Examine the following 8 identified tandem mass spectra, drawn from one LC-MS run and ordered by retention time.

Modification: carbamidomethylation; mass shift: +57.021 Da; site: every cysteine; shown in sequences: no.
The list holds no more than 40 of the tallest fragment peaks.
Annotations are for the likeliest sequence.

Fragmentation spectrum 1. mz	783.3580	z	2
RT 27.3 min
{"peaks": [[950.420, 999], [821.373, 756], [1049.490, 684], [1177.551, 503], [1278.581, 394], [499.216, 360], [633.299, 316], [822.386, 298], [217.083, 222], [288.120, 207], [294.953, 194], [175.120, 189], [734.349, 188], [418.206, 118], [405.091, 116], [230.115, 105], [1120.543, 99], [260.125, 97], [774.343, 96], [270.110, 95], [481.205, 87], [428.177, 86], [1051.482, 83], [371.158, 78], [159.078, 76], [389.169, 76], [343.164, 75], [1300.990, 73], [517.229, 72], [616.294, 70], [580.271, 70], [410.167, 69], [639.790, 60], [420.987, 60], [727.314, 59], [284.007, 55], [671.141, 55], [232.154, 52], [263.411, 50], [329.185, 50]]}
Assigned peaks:
* 950.42 = y9
* 821.37 = y8
* 1049.49 = y10
* 1177.55 = y12
* 499.22 = b6-H2O
* 633.30 = y6
* 217.08 = b2
* 288.12 = b3
* 175.12 = y1
* 734.35 = y7
* 418.21 = y4
* 230.12 = int ATG
* 260.13 = a3
* 774.34 = p-H2O++
* 270.11 = b3-H2O
* 428.18 = b5-H2O
* 371.16 = b4-H2O
* 159.08 = int TG
* 389.17 = b4
* 517.23 = b6
* 616.29 = b7
* 580.27 = y12-H2O++
* 329.19 = int TGAV
Proposed sequence: TN[Deamidated]ATGAVESTSQAGDR
Match confidence: 0.99
Mods: deamidation on N2; Precursor error: +3.2 ppm; Share of listed intensity explained: 75%; Species: Homo sapiens; Residues whose order the peaks leave open: T1-N2, G5-A6, S11-Q12, A13-D15

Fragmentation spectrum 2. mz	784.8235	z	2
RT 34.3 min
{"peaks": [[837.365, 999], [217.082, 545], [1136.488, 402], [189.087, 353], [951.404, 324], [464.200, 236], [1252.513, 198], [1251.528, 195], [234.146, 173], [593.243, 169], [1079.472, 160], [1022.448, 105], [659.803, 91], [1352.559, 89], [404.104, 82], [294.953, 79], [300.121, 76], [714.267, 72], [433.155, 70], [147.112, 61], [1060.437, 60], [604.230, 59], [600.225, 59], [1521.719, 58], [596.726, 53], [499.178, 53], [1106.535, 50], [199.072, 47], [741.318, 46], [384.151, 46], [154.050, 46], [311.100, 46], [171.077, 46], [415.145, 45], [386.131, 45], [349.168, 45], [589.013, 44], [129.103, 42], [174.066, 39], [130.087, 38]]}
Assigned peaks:
* 837.37 = y7
* 217.08 = b2
* 1136.49 = y11
* 189.09 = a2
* 951.40 = y8
* 464.20 = y4
* 1251.53 = y12
* 234.15 = y2
* 593.24 = y5
* 1079.47 = y10
* 1022.45 = y9
* 1352.56 = y13
* 300.12 = b3-H2O
* 714.27 = b8-H2O
* 433.16 = b4
* 147.11 = y1
* 604.23 = int PFEDD
* 600.23 = b7-H2O
* 199.07 = b2-H2O
* 741.32 = y14++
* 415.15 = b4-H2O
* 349.17 = y3
* 129.10 = y1-H2O
* 130.09 = y1-NH3
Proposed sequence: SETN[Deamidated]GGANPFEDDSK
Match confidence: 0.99
Mods: deamidation on N4; Precursor error: +3.2 ppm; Share of listed intensity explained: 81%; Species: Homo sapiens; Residues whose order the peaks leave open: P9-F10

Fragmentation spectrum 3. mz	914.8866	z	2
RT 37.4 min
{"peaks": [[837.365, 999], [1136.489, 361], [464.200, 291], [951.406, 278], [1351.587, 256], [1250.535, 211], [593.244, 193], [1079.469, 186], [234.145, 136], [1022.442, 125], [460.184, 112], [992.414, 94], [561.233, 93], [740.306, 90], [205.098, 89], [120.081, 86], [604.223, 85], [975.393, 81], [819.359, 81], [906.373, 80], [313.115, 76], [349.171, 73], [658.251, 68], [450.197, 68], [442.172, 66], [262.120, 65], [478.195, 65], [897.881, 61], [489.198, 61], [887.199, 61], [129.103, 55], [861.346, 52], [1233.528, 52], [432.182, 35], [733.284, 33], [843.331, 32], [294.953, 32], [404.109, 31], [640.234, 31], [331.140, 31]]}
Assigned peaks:
* 837.37 = y7
* 1136.49 = y11
* 464.20 = y4
* 951.41 = y8
* 1351.59 = y13
* 1250.54 = y12
* 593.24 = y5
* 1079.47 = y10
* 234.15 = y2
* 1022.44 = y9
* 460.18 = b5-H2O
* 992.41 = b11
* 561.23 = b6-H2O
* 740.31 = y6
* 205.10 = b2
* 120.08 = imm F
* 604.22 = int PFEDD
* 975.39 = b11-NH3
* 819.36 = y7-H2O
* 906.37 = p-NH3++
* 349.17 = y3
* 450.20 = a5
* 262.12 = b3
* 478.20 = b5
* 489.20 = int PFED
* 129.10 = y1-H2O
* 861.35 = b10-NH3
* 733.28 = b8-NH3
* 331.14 = b4-H2O
Proposed sequence: FGGSETNGGANPFEDDSK
Match confidence: 0.99
Mods: none; Precursor error: +2.1 ppm; Share of listed intensity explained: 89%; Species: Homo sapiens; Residues whose order the peaks leave open: F1-G2, S4-E5, S17-K18

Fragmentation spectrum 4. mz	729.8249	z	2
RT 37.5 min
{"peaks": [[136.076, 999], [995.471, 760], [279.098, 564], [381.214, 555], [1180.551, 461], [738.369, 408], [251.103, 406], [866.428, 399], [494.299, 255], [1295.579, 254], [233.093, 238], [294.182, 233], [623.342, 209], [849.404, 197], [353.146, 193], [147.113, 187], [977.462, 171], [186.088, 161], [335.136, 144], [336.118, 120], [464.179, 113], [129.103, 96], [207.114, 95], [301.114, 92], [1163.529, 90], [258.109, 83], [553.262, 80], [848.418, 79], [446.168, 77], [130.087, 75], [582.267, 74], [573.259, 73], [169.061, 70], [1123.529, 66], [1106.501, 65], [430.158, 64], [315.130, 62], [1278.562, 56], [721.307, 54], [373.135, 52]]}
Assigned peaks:
* 136.08 = imm Y
* 995.47 = y8
* 279.10 = b2
* 381.21 = y3
* 1180.55 = y10
* 738.37 = y6
* 251.10 = a2
* 866.43 = y7
* 494.30 = y4
* 1295.58 = y11
* 294.18 = y2
* 623.34 = y5
* 849.40 = y7-NH3
* 147.11 = y1
* 977.46 = y8-H2O
* 186.09 = int GQ
* 336.12 = b3
* 464.18 = b4
* 129.10 = y1-H2O
* 301.11 = int DGQ
* 1163.53 = y10-NH3
* 258.11 = int QE
* 553.26 = y9-H2O++
* 848.42 = y7-H2O
* 446.17 = b4-H2O
* 130.09 = y1-NH3
* 582.27 = y10-NH3++
* 1123.53 = y9
* 1106.50 = y9-NH3
* 430.16 = int DGQE
* 315.13 = int GQE
* 1278.56 = y11-NH3
* 721.31 = p-NH3++
* 373.14 = int EQD
Proposed sequence: YDGQEQDELSFK
Match confidence: 0.99
Mods: none; Precursor error: +2.9 ppm; Share of listed intensity explained: 90%; Species: Homo sapiens; Residues whose order the peaks leave open: none

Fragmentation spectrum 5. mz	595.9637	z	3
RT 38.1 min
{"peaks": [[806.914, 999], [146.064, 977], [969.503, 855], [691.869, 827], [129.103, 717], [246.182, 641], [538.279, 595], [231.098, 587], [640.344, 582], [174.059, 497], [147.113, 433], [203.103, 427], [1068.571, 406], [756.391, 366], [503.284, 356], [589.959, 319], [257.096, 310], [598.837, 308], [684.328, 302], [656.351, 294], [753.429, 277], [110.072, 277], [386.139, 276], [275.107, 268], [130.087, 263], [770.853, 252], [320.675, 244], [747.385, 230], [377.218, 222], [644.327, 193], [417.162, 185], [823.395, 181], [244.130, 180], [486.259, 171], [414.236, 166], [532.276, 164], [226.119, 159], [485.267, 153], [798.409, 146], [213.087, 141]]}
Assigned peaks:
* 806.91 = y14++
* 146.06 = a1
* 969.50 = y8
* 691.87 = y12++
* 129.10 = y1-H2O
* 246.18 = y2
* 538.28 = y14+++
* 231.10 = int TE
* 640.34 = y5
* 174.06 = b1
* 147.11 = y1
* 203.10 = int TE-CO
* 1068.57 = y9
* 756.39 = y13++
* 503.28 = y4
* 589.96 = p-H2O+++
* 257.10 = b2-H2O
* 598.84 = y10++
* 656.35 = y11++
* 753.43 = y6
* 110.07 = imm H
* 386.14 = b3-H2O
* 275.11 = b2
* 130.09 = y1-NH3
* 770.85 = b13++
* 320.68 = y5++
* 747.39 = y13-H2O++
* 377.22 = y6++
* 417.16 = int TEAD
* 244.13 = int DK
* 486.26 = y4-NH3
* 414.24 = int ADKV
* 798.41 = y14-NH3++
* 213.09 = int TE-H2O
Proposed sequence: [Acetyl]-MTEADKVSELHQEVK
Match confidence: 0.99
Mods: acetylation on the N-terminus; Precursor error: +4.4 ppm; Share of listed intensity explained: 92%; Species: Homo sapiens; Residues whose order the peaks leave open: S8-E9, Q12-E13

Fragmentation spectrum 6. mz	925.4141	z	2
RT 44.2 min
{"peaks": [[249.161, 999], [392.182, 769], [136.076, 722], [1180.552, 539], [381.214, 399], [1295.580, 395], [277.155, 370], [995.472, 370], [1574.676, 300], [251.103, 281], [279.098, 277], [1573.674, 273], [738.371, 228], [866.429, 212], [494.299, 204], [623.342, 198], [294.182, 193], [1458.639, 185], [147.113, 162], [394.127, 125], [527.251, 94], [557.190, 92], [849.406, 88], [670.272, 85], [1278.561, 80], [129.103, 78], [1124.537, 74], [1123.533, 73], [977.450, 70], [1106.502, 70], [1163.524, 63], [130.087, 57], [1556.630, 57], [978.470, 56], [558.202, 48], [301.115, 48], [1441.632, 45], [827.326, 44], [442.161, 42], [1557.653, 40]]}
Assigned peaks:
* 249.16 = a2
* 392.18 = b3
* 136.08 = imm Y
* 1180.55 = y10
* 381.21 = y3
* 1295.58 = y11
* 277.16 = b2
* 995.47 = y8
* 1574.68 = y13 isotope
* 251.10 = int YD-CO
* 279.10 = int YD
* 1573.67 = y13
* 738.37 = y6
* 866.43 = y7
* 494.30 = y4
* 623.34 = y5
* 294.18 = y2
* 1458.64 = y12
* 147.11 = y1
* 394.13 = int DYD
* 557.19 = int YDYD
* 849.41 = y7-NH3
* 670.27 = b5
* 1278.56 = y11-NH3
* 129.10 = y1-H2O
* 1124.54 = y9 isotope
* 1123.53 = y9
* 1106.50 = y9-NH3
* 1163.52 = y10-NH3
* 130.09 = y1-NH3
* 301.12 = int DGQ
* 442.16 = int YDY
Proposed sequence: LYDYDGQEQDELSFK
Match confidence: 0.99
Mods: none; Precursor error: +4.5 ppm; Share of listed intensity explained: 95%; Species: Homo sapiens; Residues whose order the peaks leave open: L1-Y2

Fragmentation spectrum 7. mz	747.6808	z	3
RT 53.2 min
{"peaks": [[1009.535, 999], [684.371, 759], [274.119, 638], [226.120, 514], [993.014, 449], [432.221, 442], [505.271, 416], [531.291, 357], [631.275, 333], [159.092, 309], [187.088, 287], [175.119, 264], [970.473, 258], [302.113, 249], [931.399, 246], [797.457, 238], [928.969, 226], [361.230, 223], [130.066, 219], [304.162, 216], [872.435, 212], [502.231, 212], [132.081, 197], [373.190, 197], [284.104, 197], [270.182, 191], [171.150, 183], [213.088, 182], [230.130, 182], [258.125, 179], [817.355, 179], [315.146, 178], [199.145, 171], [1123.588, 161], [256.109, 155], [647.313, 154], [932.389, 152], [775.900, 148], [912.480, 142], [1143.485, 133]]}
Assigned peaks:
* 1009.54 = y9
* 684.37 = y6
* 274.12 = a2
* 226.12 = int PQ
* 505.27 = y9++
* 631.28 = int PQFEE
* 159.09 = imm W
* 970.47 = y16++
* 302.11 = b2
* 797.46 = y7
* 502.23 = int PQFE
* 373.19 = int PQF
* 284.10 = b2-H2O
* 213.09 = int PD
* 817.36 = int PQFEEW
* 1123.59 = y10
* 647.31 = y16+++
* 932.39 = b7
* 912.48 = y8
Proposed sequence: N[Deamidated]WPQFEEWNPDLPHTTTK
Match confidence: 0.90
Mods: deamidation on N1; Precursor error: +1.4 ppm; Share of listed intensity explained: 56%; Species: Homo sapiens; Residues whose order the peaks leave open: N1-W2, P3-E7, P13-K18

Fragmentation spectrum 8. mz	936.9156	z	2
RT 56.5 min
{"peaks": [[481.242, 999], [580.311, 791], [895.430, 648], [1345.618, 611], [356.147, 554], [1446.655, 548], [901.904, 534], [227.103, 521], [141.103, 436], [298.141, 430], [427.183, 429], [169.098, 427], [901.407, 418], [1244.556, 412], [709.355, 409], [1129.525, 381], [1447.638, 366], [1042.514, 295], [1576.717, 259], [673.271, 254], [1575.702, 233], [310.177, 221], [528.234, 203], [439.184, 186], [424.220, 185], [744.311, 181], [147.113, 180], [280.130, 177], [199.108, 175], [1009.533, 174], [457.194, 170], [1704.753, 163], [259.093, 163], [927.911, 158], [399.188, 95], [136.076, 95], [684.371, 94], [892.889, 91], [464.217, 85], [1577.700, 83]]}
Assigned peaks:
* 481.24 = y4
* 580.31 = y5
* 895.43 = y7
* 1345.62 = y11
* 356.15 = int PEE
* 1446.66 = y12
* 901.90 = y15++ isotope
* 227.10 = int PE
* 141.10 = a2
* 298.14 = b3
* 427.18 = b4
* 169.10 = b2
* 901.41 = y15++
* 1244.56 = y10
* 709.36 = y6
* 1129.53 = y9
* 1042.51 = y8
* 1576.72 = y13 isotope
* 673.27 = int PEETTD
* 1575.70 = y13
* 310.18 = y2
* 528.23 = b5
* 424.22 = y3
* 744.31 = b7
* 147.11 = y1
* 280.13 = b3-H2O
* 199.11 = int PE-CO
* 457.19 = int PEET
* 1704.75 = y14
* 259.09 = int EE
* 927.91 = p-H2O++
* 399.19 = a4
* 136.08 = imm Y
* 892.89 = y15-NH3++
* 464.22 = y4-NH3
Proposed sequence: APEETTDSFWEVGNYK
Match confidence: 0.99
Mods: none; Precursor error: -2.5 ppm; Share of listed intensity explained: 93%; Species: Homo sapiens; Residues whose order the peaks leave open: none

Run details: Sample from Homo sapiens. Fragmentation technique: HCD.